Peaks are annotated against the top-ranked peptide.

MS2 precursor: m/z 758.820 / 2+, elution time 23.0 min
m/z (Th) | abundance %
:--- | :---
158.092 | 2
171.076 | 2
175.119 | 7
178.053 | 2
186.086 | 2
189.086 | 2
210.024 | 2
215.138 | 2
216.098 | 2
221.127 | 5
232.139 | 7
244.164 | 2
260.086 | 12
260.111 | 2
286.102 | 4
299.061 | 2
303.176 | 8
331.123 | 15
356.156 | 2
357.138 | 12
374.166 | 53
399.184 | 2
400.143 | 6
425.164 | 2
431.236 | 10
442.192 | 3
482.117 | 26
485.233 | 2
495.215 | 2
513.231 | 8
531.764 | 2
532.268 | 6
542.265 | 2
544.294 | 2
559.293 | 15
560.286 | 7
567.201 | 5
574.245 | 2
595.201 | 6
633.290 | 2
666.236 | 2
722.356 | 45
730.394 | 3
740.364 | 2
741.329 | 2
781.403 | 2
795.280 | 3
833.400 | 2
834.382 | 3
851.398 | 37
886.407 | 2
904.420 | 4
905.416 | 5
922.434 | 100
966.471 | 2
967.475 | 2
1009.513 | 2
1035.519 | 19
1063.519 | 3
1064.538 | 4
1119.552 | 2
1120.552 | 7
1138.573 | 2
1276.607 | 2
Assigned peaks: 175.119: y1; 232.139: y2; 303.176: y3; 431.236: y4; 559.293: y5; 722.356: y6; 851.398: y7; 922.434: y8; 1035.519: y9; 260.086: b3; 331.123: b4; 482.117: b5; 595.201: b6; 666.236: b7; 795.280: b8; 158.092: y1-NH3; 542.265: y5-NH3; 904.420: y8-H2O; 905.416: y8-NH3; 567.201: a6
Top candidate: SGDAC[Trioxidation]IAEYQQAGR (90%)
Explained intensity: 65% | Protein match: Bifunctional ligase/repressor BirA (birA, P06709) | Observed mass: 1515.625 Da | Residues the ladder does not order: S1-D3

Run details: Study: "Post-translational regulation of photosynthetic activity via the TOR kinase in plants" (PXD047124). The sample comes from Nicotiana benthamiana. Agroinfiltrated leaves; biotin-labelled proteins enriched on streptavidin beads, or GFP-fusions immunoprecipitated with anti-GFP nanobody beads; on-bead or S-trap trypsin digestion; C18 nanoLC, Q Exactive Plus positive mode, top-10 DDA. Sample details: material: leaf; treatment: biotin labelling; extract: streptavidin enrichment of biotinylated proteins. Proteolysis was carried out with trypsin. The technique used to fragment the peptides was HCD.